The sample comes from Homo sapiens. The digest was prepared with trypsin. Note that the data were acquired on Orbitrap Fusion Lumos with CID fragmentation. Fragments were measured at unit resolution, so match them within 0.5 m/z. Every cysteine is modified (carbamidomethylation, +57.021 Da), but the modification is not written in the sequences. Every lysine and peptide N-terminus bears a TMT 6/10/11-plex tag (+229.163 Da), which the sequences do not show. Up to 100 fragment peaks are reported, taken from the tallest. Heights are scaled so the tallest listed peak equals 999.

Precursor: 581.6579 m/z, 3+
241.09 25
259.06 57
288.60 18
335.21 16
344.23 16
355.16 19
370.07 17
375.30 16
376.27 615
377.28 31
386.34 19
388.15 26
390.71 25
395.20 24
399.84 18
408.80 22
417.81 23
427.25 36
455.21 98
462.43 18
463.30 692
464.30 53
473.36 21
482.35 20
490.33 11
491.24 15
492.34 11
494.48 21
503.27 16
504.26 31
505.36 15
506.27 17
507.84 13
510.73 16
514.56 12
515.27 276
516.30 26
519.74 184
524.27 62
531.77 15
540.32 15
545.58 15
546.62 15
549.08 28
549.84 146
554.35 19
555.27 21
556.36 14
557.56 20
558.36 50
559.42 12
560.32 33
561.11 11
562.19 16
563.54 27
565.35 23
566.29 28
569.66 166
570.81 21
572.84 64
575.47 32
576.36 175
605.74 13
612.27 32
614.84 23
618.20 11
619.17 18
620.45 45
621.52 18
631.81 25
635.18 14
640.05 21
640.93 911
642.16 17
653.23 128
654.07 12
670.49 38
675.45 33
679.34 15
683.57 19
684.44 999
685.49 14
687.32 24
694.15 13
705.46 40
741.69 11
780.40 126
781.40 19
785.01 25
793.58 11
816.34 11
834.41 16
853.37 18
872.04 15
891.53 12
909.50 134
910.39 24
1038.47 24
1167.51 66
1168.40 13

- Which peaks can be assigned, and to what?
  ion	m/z
y1+ +K	376.27
y2+ +S	463.30
y3+ +L	576.36
y4+ +E	705.46
y5++ +E	417.81
y6++ +E	482.35
y8++ +PA	566.29
y9++ +P	614.84
b3+ +GVE	515.27
b4+ +P	612.27
b6+ +PA	780.40
b6++	390.71
b7+ +E	909.50
b7++	455.21
b8+ +E	1038.47
b8++	519.74
b9+ +E	1167.51
b10++ +L	640.93
b11++ +S	684.44
y3-H2O+	558.36
y4-H2O+	687.32
b10-H2O++	631.81
y1+ iso1	377.28
y2+ iso1	464.30
b3+ iso1	516.30
y3-H2O+ iso1	559.42
b6+ iso1	781.40
b7+ iso1	910.39
b9+ iso1	1168.40

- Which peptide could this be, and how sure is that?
  GVEPPAEEELSK (firm, 99%)

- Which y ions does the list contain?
  y1, y2, y3, y4, y5, y6, y8 and y9.

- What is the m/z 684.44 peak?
  The annotation at m/z 684.44 is b11++, which stands for the first 11 residues (GVEPPAEEELS), charge 2+.